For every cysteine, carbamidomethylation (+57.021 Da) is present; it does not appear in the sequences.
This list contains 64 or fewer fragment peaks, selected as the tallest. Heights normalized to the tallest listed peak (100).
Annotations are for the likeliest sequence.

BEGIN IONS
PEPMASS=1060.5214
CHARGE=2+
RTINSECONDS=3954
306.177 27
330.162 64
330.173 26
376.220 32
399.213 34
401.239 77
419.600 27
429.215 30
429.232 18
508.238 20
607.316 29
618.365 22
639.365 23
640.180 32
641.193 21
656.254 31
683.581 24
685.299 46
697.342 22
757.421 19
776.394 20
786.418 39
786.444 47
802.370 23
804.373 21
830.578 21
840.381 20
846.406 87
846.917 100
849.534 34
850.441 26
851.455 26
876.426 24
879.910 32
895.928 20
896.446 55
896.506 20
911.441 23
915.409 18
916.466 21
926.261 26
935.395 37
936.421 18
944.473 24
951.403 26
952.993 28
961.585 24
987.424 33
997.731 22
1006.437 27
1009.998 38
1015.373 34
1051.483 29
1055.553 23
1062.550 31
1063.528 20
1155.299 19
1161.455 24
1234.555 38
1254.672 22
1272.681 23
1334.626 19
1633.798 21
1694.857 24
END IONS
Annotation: y8+ = 935.395, y9+ +A = 1006.437, y12+ +TNL = 1334.626, y15++ +PLF = 846.406, y16++ +V = 895.928, b3+ +SEI = 330.162, b4+ +V = 429.232, b6+ +PL = 639.365, b7+ +F = 786.444, b12+ = 1272.681, b12-H2O+ = 1254.672, a4+ = 401.239
Best match: SEIVPLFTNLASDEQDSVR (probable)
Chemical formula: C91H146N24O34; Precursor mass error: -7.1 ppm; Explained intensity: 24%; Cleavages seen: 7 of 18; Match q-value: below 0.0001; Order not shown by the fragments: S1-I3, P5-L6, T8-L10, D13-R19

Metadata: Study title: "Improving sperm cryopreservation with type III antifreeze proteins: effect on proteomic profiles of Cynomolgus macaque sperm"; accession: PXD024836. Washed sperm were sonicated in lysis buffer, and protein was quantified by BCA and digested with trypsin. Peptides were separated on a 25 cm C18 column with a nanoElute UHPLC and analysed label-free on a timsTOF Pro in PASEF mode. The peptides result from digestion with trypsin. Measurements were performed with timsTOF Pro as the instrument.